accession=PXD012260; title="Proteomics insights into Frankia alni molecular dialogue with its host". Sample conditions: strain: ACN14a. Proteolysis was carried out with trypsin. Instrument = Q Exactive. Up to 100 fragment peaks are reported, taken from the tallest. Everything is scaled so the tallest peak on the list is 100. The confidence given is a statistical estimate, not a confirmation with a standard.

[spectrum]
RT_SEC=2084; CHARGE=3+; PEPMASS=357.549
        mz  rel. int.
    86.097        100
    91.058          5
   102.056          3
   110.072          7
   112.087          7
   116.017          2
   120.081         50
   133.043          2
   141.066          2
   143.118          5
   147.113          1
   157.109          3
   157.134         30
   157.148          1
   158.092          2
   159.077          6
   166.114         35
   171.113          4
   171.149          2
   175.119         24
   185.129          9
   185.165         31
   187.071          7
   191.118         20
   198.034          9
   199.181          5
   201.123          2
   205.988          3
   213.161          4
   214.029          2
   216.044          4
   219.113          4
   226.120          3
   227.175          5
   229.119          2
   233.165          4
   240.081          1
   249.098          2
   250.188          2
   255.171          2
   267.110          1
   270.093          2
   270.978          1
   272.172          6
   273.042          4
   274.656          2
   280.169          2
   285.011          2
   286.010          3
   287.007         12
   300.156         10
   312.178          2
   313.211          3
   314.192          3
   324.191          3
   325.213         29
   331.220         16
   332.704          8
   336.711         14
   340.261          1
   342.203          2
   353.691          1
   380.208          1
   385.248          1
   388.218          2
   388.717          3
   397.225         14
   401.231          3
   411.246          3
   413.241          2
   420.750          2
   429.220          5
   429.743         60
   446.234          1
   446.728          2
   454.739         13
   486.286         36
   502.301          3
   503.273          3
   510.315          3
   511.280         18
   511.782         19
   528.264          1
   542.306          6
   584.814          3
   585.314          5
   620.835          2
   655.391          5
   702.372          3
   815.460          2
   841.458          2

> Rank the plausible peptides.
VLGELLDRR
Posterior probability: 99%
Lower-ranked matches: nothing close

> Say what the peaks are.
86.097 imm L/I, 102.056 imm E, 112.087 imm R-NH3, 143.118 internal LG-CO, 157.109 y1-H2O, 158.092 y1-NH3, 159.077 internal GE-CO, 166.114 y2++, 171.113 internal LG, 175.119 y1, 185.165 a2, 187.071 internal GE, 199.181 internal LL-CO, 201.123 internal LD-CO, 213.161 b2, 227.175 internal LL, 229.119 internal LD, 280.169 y4++, 300.156 internal LGE, 313.211 y2-H2O, 314.192 y2-NH3, 331.220 y2, 336.711 y5++, 342.203 internal LLD, 401.231 y6++, 413.241 internal LGEL, 429.220 y3-NH3, 429.743 y7++, 486.286 y8++, 542.306 y4-NH3, 655.391 y5-NH3, 841.458 y7-NH3

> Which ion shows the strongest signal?
m/z 86.097 is imm L/I: the immonium ion of leucine or isoleucine.